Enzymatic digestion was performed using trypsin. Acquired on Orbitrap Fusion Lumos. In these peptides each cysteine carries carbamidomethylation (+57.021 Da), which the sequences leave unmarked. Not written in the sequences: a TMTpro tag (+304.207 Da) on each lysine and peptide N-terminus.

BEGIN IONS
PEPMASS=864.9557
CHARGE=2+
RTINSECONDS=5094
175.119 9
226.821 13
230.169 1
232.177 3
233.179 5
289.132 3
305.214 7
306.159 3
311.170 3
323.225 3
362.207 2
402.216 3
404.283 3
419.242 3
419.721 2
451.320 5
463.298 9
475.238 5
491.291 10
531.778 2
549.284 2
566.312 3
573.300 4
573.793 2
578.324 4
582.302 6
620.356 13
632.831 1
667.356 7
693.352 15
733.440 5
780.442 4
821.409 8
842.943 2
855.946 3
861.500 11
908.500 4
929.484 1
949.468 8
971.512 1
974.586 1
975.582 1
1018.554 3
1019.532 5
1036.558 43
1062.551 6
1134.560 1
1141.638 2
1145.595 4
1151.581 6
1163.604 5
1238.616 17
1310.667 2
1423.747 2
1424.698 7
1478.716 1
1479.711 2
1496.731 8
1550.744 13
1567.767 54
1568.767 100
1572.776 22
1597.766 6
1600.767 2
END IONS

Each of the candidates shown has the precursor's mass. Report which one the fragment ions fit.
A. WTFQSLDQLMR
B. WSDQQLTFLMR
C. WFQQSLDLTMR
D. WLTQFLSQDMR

Choose B, WSDQQLTFLMR.

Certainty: confident
Assignments: 175.119 (y1); 306.159 (y2); 419.242 (y3); 566.312 (y4); 667.356 (y5); 780.442 (y6); 908.500 (y7); 1036.558 (y8); 1151.581 (y9); 1238.616 (y10); 491.291 (b1); 578.324 (b2); 693.352 (b3); 821.409 (b4); 949.468 (b5); 1062.551 (b6); 1163.604 (b7); 1310.667 (b8); 1423.747 (b9); 289.132 (y2-NH3); 402.216 (y3-NH3); 549.284 (y4-NH3); 1018.554 (y8-H2O); 1019.532 (y8-NH3); 1134.560 (y9-NH3); 1145.595 (b7-H2O); 463.298 (a1); 855.946 (parent-H2O 2+); 362.207 (LTF internal); 305.214 (cleaved tag)